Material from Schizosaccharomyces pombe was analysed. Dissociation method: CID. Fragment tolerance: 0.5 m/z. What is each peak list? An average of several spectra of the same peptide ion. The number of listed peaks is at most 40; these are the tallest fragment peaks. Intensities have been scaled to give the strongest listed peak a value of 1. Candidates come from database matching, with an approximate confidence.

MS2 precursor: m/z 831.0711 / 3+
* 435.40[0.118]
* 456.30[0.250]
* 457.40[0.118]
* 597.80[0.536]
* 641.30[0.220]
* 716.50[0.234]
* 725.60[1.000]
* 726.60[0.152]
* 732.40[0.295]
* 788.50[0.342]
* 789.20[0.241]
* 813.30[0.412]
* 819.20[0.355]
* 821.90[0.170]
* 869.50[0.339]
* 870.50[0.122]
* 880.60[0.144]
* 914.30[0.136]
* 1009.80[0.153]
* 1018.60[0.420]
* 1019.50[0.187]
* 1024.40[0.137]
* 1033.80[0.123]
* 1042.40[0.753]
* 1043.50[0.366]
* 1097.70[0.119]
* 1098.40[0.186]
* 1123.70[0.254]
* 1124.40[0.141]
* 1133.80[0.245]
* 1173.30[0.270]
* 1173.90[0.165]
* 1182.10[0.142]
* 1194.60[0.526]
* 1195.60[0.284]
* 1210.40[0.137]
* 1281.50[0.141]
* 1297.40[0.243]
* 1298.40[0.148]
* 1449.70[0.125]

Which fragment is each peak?
456.30: y4, 732.40: y6 +FE, 869.50: y7 +H, 435.40: y7(2+), 1097.70: y9 +EV, 1194.60: y10 +P, 597.80: y10(2+), 641.30: y11(2+) +S, 1449.70: y13 +PA, 725.60: y13(2+), 1033.80: y19(2+), 1098.40: y20(2+) +E, 1133.80: y21(2+) +A, 1182.10: y22(2+) +P, 788.50: y22(3+), 1042.40: b10, 1210.40: b12 +PA, 1297.40: b13 +S, 880.60: b17(2+), 1018.60: b19(2+) +FE, 1123.70: b21(2+) +PI, 716.50: y13-H2O(2+), 1024.40: b10-H2O, 1173.30: b22(2+) or y22-H2O(2+), 870.50: y7 isotope, 1043.50: b10 isotope, 1195.60: y10 isotope, 1298.40: b13 isotope

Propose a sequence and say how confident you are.
1. KPAEGDEDAEPASPEVHFEPIVK	0.99